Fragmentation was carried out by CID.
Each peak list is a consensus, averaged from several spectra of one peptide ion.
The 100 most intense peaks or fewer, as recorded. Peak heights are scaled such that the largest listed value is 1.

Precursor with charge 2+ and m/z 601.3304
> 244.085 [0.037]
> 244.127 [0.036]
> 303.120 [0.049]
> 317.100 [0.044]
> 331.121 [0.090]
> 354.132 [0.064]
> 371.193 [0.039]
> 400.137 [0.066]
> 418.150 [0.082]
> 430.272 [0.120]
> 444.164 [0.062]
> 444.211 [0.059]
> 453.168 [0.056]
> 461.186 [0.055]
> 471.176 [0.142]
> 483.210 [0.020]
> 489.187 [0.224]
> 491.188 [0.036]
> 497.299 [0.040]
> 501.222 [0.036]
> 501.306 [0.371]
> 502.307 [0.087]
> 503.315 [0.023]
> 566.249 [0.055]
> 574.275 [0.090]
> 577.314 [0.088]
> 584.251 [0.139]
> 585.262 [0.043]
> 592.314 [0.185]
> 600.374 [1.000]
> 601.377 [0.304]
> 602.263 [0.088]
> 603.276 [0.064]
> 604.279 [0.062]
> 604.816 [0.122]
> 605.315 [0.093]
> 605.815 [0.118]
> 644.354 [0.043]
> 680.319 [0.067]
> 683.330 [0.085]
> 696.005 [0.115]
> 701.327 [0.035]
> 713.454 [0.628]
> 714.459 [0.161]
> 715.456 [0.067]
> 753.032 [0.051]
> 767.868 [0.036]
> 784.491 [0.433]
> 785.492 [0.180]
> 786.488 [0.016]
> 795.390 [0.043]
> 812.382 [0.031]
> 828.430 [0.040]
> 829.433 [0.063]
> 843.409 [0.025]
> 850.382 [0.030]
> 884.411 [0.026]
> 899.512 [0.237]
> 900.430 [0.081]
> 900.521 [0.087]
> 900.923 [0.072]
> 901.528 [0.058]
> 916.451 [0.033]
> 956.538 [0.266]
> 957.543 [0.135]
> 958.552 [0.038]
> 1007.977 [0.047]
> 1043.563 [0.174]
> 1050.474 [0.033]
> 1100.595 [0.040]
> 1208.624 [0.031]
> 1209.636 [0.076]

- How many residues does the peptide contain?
  Number of residues: 13.

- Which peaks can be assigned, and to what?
  y4 (430.27), y5 +A (501.31), y7 +IV (713.45), y8 +A (784.49), y9 +D (899.51), y10 +G (956.54), y11 +S (1043.56), y12 +G (1100.60), b4 (303.12), b5 +D (418.15), b6 +A (489.19), b8 +IV (701.33), b10 +AA (843.41), b5-H2O (400.14), b6-H2O (471.18), b7-H2O (584.25), b8-H2O (683.33), a6 (461.19), precursor-H2O²⁺ (592.31), int(GDA) (244.09), int(GSGD) (317.10), int(SGDA) (331.12), y5 13C (502.31), y5 13C2 (503.32), b7-H2O 13C (585.26), y7 13C (714.46), y7 13C2 (715.46), y8 13C (785.49), y8 13C2 (786.49), y9 13C (900.52), y9 13C2 (901.53), y10 13C (957.54), y10 13C2 (958.55)

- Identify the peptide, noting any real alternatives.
  TGSGDAIVAAAIR
Probability correct: 0.99
Lower-ranked matches: none close